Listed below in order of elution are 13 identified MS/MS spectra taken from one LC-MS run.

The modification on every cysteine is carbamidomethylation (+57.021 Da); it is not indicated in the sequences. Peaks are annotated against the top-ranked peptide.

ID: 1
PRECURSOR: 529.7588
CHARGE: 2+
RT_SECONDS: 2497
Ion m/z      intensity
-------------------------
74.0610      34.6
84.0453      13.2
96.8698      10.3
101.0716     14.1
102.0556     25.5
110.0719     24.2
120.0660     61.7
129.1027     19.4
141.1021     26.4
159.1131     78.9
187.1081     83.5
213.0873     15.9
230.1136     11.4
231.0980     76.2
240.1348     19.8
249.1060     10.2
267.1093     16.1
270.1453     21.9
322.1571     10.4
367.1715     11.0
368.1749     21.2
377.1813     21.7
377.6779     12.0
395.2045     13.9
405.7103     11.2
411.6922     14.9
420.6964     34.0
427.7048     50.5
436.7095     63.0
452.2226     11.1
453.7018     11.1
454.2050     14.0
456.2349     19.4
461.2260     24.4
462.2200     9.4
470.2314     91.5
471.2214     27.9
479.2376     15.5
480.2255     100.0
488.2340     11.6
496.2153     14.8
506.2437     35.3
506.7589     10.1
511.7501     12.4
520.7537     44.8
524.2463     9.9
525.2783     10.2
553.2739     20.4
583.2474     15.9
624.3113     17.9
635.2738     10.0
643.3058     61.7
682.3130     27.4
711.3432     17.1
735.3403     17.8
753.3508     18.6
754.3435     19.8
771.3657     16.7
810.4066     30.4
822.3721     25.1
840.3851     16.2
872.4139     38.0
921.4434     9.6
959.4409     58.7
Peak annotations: 120.07 [y1 +T]; 249.11 [y2 +E]; 506.24 [y4 +EK]; 643.31 [y5 +H]; 322.16 [y5^2+]; 771.37 [y6 +Q]; 872.41 [y7 +T]; 436.71 [y7^2+]; 959.44 [y8 +S]; 480.23 [y8^2+]; 187.11 [b2 +VS]; 553.27 [b5 +TQH]; 682.31 [b6 +E]; 810.41 [b7 +K]; 405.71 [b7^2+]; 470.23 [b8^2+ +E]; 102.06 [y1-18]; 231.10 [y2-18]; 488.23 [y4-18]; 753.35 [y6-18]; 754.34 [y6-17]; 377.18 [y6-18^2+]; 427.70 [y7-18^2+]; 471.22 [y8-18^2+]; 270.15 [b3-18]; 921.44 [b8-18]; 461.23 [b8-18^2+]; 159.11 [a2]; 525.28 [a5]; 520.75 [precursor-18^2+]; 230.11 [int(TQ)]; 267.11 [int(HE)]; 367.17 [int(TQH)]; 395.20 [int(HEK)]; 454.21 [int(STQH)]; 496.22 [int(TQHE)]; 524.25 [int(HEKE)]; 74.06 [imm T]; 84.05 [imm E-18]; 101.07 [imm Q]; 110.07 [imm H]
Rank 1: VSTQHEKET (confidence 0.99)
Chemical formula: C43H71N13O18 | Cleavages seen: 8 of 8 | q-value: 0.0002 | Protein's organism: Saccharomyces cerevisiae

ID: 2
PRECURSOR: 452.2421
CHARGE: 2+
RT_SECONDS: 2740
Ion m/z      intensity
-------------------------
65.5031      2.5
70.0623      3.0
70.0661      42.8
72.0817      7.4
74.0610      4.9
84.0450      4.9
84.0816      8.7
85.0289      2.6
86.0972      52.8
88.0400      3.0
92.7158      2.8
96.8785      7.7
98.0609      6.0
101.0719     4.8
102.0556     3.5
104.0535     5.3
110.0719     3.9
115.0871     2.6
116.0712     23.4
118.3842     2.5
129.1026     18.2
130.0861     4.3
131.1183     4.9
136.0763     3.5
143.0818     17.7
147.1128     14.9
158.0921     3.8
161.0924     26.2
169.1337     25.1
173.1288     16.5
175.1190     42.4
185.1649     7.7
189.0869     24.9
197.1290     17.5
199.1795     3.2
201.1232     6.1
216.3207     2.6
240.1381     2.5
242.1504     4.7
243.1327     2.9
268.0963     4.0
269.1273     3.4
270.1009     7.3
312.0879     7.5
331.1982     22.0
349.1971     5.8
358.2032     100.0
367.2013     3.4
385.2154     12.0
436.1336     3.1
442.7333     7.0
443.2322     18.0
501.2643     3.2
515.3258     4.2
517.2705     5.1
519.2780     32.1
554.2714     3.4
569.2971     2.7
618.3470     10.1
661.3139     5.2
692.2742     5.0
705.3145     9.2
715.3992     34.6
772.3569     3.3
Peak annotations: 147.11 [y1 +K]; 331.20 [y3 +PS]; 519.28 [y5 +ST]; 618.35 [y6 +V]; 715.40 [y7 +P]; 358.20 [y7^2+]; 189.09 [b2 +ST]; 129.10 [y1-18]; 130.09 [y1-17]; 501.26 [y5-18]; 349.20 [y7-18^2+]; 367.20 [b4-18]; 161.09 [a2]; 169.13 [int(PV-28)]; 197.13 [int(PV)]; 569.30 [int(PVSTPS)]; 70.07 [imm P]; 72.08 [imm V]; 74.06 [imm T]; 84.08 [imm K-17]
Rank 1: STPVSTPSK (confidence 0.99)
Chemical formula: C38H66N10O15 | Cleavages seen: 5 of 8 | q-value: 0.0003 | Protein's organism: Saccharomyces cerevisiae

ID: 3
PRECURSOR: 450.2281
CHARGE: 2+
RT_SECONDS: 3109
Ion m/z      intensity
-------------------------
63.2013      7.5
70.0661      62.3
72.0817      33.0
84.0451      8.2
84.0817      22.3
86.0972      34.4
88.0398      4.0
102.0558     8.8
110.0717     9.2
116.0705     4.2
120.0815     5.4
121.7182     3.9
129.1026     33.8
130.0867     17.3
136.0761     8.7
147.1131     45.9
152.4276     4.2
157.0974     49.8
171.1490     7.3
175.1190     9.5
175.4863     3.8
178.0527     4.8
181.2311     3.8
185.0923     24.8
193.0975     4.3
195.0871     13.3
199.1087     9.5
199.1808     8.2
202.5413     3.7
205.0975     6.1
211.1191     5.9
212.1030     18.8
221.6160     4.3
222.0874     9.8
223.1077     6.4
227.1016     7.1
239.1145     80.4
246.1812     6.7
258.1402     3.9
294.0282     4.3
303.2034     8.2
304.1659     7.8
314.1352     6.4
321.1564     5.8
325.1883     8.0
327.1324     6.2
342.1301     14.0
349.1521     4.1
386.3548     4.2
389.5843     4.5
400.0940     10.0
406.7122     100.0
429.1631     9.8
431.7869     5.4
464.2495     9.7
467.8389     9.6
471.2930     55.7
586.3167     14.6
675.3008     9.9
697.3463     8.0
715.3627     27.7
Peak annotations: 147.11 [y1 +K]; 471.29 [y4 +PNI]; 586.32 [y5 +D]; 715.36 [y6 +E]; 406.71 [y7^2+ +P]; 185.09 [b2 +SP]; 314.14 [b3 +E]; 429.16 [b4 +D]; 129.10 [y1-18]; 130.09 [y1-17]; 697.35 [y6-18]; 157.10 [a2]; 199.11 [int(PE-28)]; 212.10 [int(PN)]; 227.10 [int(PE)]; 325.19 [int(PNI)]; 327.13 [int(DPN)]; 342.13 [int(PED)]; 70.07 [imm P]; 84.05 [imm E-18]; 84.08 [imm K-17]; 86.10 [imm L/I]; 88.04 [imm D]; 102.06 [imm E]
Rank 1: SPEDPNIK (confidence 0.99)
Chemical formula: C38H62N10O15 | Cleavages seen: 5 of 7 | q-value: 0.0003 | Protein's organism: Saccharomyces cerevisiae

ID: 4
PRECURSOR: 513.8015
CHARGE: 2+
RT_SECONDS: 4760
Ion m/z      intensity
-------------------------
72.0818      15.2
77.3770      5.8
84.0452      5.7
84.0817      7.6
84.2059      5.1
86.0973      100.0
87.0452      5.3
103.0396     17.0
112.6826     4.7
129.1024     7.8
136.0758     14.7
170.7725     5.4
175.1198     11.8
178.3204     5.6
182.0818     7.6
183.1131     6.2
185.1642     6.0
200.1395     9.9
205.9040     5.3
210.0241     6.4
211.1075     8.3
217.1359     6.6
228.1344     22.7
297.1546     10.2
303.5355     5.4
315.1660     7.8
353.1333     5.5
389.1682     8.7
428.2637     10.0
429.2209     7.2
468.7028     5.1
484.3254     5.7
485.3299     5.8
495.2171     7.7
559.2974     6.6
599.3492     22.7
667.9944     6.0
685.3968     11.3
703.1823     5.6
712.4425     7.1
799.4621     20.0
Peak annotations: 175.12 [y1 +R]; 484.33 [y4 +VPI]; 599.35 [y5 +D]; 712.44 [y6 +I]; 799.46 [y7 +S]; 228.13 [b2 +IN]; 315.17 [b3 +S]; 211.11 [b2-17]; 297.15 [b3-18]; 200.14 [a2]; 72.08 [imm V]; 86.10 [imm L/I]
Rank 1: INSIDVPIR (confidence 0.99)
Chemical formula: C45H79N13O14 | Cleavages seen: 5 of 8 | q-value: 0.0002 | Protein's organism: Saccharomyces cerevisiae

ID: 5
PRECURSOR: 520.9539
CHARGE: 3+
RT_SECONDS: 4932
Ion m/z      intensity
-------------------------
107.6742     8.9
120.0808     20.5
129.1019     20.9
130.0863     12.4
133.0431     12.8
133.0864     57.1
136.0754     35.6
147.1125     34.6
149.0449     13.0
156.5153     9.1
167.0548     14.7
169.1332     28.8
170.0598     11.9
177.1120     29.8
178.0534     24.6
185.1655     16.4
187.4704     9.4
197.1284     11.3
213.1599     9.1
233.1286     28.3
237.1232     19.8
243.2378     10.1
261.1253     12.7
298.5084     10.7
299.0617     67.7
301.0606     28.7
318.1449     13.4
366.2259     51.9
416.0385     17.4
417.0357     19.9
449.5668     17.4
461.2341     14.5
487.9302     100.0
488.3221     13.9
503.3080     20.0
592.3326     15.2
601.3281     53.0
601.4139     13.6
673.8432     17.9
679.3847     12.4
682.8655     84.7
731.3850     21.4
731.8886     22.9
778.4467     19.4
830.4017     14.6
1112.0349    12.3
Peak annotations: 147.11 [y1 +K]; 366.23 [y6^2+]; 601.33 [y11^2+]; 682.87 [y12^2+ +Y]; 731.39 [y13^2+ +P]; 487.93 [y13^3+]; 197.13 [b2 +VP]; 830.40 [b8]; 129.10 [y1-18]; 130.09 [y1-17]; 169.13 [a2]; 318.14 [int(PYG)]; 136.08 [imm Y]; 731.89 [y13^2+ iso1]
Rank 1: VPYGANIDIRDSIK (confidence 0.90)
Chemical formula: C69H113N19O22 | Cleavages seen: 5 of 13 | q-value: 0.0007 | Protein's organism: Saccharomyces cerevisiae

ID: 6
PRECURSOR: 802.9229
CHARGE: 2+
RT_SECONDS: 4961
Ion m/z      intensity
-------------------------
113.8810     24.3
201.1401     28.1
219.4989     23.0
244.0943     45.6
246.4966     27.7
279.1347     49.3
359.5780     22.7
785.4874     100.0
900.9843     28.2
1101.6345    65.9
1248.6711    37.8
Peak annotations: 785.49 [y7]; 1101.63 [y10 +TSQ]; 1248.67 [y11 +M(+15.99)]; 244.09 [b2 +NE]
Rank 1: NEIM(+15.99)TSQPSLTLVR (confidence 0.90)
Chemical formula: C67H117N19O24S | Cleavages seen: 4 of 13 | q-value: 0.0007 | Protein's organism: Saccharomyces cerevisiae

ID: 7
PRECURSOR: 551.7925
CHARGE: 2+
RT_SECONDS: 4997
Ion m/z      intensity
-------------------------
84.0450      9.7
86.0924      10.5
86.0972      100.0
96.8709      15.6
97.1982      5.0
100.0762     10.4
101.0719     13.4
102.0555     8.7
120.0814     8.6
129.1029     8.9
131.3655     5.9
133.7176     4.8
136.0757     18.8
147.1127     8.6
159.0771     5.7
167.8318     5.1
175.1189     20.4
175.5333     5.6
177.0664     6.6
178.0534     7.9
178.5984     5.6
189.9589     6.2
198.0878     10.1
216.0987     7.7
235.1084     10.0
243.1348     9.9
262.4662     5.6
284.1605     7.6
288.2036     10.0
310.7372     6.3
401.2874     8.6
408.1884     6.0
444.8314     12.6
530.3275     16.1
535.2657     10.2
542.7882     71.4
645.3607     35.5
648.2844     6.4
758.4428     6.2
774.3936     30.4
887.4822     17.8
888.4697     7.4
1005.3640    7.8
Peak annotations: 175.12 [y1 +R]; 288.20 [y2 +I]; 401.29 [y3 +L]; 530.33 [y4 +E]; 645.36 [y5 +D]; 774.39 [y6 +E]; 887.48 [y7 +I]; 216.10 [b2 +QS]; 198.09 [b2-18]; 101.07 [a1]; 542.79 [precursor-18^2+]; 243.13 [int(IE)]; 84.05 [imm E-18]; 86.10 [imm L/I]; 102.06 [imm E]
Rank 1: QSIEDELIR (confidence 0.99)
Chemical formula: C46H79N13O18 | Cleavages seen: 7 of 8 | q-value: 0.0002 | Protein's organism: Saccharomyces cerevisiae

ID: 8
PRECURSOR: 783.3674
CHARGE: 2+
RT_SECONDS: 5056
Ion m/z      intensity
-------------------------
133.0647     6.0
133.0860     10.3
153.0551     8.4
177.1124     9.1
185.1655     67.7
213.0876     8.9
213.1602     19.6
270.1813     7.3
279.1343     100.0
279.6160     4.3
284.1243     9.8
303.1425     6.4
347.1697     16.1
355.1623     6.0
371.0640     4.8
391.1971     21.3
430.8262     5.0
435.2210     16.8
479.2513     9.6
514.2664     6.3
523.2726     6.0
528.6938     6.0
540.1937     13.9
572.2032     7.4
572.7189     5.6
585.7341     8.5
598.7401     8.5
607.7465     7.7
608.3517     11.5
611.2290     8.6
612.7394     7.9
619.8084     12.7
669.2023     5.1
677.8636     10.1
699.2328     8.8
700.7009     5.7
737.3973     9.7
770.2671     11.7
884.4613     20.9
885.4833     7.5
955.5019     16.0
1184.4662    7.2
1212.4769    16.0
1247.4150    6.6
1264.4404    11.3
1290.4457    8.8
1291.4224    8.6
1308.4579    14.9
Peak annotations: 608.35 [y5]; 737.40 [y6 +E]; 884.46 [y7 +F]; 955.50 [y8 +A]; 619.81 [y11^2+ +PDA]; 540.19 [b5]; 611.23 [b6 +A]; 213.09 [a2]
Rank 1: (-17.03)-QESPDAAFETGFRK (confidence 0.90)
Chemical formula: C69H100N18O24 | Cleavages seen: 6 of 13 | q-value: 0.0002 | Protein's organism: Saccharomyces cerevisiae

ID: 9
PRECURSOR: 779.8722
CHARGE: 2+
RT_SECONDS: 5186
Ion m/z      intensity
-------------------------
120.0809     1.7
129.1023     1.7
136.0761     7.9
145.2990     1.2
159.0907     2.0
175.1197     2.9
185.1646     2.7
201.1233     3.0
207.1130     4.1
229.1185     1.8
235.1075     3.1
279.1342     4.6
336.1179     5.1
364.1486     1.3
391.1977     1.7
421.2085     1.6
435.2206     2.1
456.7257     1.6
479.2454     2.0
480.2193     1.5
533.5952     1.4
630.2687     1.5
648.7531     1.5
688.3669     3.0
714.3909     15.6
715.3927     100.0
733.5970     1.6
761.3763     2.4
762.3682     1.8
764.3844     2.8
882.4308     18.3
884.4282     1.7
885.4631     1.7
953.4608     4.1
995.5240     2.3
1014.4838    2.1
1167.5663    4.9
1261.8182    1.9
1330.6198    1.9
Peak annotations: 175.12 [y1 +R]; 882.43 [y8]; 995.52 [y9 +L]; 1167.57 [y11 +GD]; 1330.62 [y12 +Y]; 229.12 [b2 +DL]; 201.12 [a2]; 136.08 [imm Y]
Rank 1: DLYGDLPYSTTASR (confidence 0.90)
Chemical formula: C68H103N17O25 | Cleavages seen: 5 of 13 | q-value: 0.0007 | Protein's organism: Saccharomyces cerevisiae

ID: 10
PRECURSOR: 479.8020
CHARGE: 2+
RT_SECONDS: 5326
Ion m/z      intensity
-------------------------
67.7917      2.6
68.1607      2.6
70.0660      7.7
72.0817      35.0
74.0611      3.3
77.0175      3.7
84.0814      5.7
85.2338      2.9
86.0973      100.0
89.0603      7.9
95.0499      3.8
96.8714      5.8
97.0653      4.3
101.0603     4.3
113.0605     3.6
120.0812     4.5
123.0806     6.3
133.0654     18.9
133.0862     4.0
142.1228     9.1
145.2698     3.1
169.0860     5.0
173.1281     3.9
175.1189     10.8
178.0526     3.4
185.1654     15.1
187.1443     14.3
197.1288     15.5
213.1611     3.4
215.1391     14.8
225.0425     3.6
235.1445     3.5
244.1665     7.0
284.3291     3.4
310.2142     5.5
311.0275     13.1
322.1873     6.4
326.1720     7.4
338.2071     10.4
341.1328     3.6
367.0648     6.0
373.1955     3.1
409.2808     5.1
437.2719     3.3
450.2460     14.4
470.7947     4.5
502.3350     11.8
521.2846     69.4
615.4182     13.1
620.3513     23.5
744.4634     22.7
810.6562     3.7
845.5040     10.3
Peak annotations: 175.12 [y1 +R]; 502.34 [y4 +TLL]; 615.42 [y5 +I]; 744.46 [y6 +E]; 845.50 [y7 +T]; 215.14 [b2 +LT]; 197.13 [b2-18]; 326.17 [b3-18]; 187.14 [a2]; 470.79 [precursor-18^2+]; 74.06 [imm T]; 86.10 [imm L/I]
Rank 1: LTEITLLR (confidence 0.99)
Chemical formula: C43H79N11O13 | Cleavages seen: 5 of 7 | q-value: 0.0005 | Protein's organism: Saccharomyces cerevisiae

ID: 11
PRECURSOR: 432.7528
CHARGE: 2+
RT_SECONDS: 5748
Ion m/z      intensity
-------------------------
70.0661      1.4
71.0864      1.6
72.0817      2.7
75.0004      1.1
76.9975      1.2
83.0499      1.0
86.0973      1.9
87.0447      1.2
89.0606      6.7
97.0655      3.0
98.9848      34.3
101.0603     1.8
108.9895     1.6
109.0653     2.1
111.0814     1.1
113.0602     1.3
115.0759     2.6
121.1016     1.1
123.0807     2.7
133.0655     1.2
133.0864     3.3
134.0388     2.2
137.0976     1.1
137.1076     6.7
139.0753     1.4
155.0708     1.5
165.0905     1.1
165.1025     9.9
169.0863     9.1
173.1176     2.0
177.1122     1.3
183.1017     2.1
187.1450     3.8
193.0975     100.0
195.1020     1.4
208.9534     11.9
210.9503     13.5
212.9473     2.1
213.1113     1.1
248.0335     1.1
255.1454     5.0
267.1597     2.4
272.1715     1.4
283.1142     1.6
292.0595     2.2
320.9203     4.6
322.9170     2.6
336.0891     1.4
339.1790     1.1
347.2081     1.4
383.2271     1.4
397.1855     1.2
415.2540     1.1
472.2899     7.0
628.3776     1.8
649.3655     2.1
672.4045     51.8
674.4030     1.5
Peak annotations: 649.37 [y5]; 472.29 [b4]; 72.08 [imm V]
Rank 1: SKKQVM(+15.99)K (confidence 0.85) or something else (confidence 0.15)
Chemical formula: C36H69N11O11S | Cleavages seen: 2 of 6 | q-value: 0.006 | Protein's organism: Saccharomyces cerevisiae

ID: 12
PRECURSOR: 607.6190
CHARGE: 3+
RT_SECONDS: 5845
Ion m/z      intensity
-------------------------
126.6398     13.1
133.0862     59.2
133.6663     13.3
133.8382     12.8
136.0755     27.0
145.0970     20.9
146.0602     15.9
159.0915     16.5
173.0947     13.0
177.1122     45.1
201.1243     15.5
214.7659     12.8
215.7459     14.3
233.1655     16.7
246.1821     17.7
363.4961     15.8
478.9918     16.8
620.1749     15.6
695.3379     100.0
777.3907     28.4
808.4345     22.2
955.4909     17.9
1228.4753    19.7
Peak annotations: 695.34 [y6]; 808.43 [y7 +I]; 955.49 [y8 +F]; 173.09 [b2 +TA]; 145.10 [a2]; 136.08 [imm Y]
Rank 1: TAATQDYDFIFENASK (confidence 0.90)
Chemical formula: C81H117N19O29 | Cleavages seen: 4 of 15 | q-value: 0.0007 | Protein's organism: Saccharomyces cerevisiae

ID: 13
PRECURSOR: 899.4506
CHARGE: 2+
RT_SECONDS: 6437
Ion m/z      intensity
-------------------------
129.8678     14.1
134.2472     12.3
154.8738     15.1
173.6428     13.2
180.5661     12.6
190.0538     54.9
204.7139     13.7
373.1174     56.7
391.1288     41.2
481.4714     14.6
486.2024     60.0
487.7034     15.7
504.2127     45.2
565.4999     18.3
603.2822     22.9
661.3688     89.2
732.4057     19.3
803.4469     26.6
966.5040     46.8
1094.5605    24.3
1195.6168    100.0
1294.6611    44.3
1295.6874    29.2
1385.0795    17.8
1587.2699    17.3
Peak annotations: 661.37 [y5]; 732.41 [y6 +A]; 803.45 [y7 +A]; 966.50 [y8 +Y]; 1094.56 [y9 +Q]; 1195.62 [y10 +T]; 190.05 [b1 +(+42.01)-M(+15.99)]; 391.13 [b3 +NS]; 504.21 [b4 +L]; 603.28 [b5 +V]; 373.12 [b3-18]; 486.20 [b4-18]
Rank 1: (+42.01)-M(+15.99)NSLVTQYAAPLFER (confidence 0.99)
Chemical formula: C80H124N20O25S | Cleavages seen: 9 of 14 | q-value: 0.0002 | Protein's organism: Saccharomyces cerevisiae

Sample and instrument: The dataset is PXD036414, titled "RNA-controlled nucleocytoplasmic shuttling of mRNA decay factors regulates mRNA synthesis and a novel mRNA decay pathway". Sample species: Saccharomyces cerevisiae. Experimental condition: treatment: anti-FLAG pull-down (bait Xrn1-FLAG); extract: SDS-PAGE in-gel tryptic digest. The proteins underwent trypsin digestion. Recorded with HCD fragmentation (instrument: Q Exactive).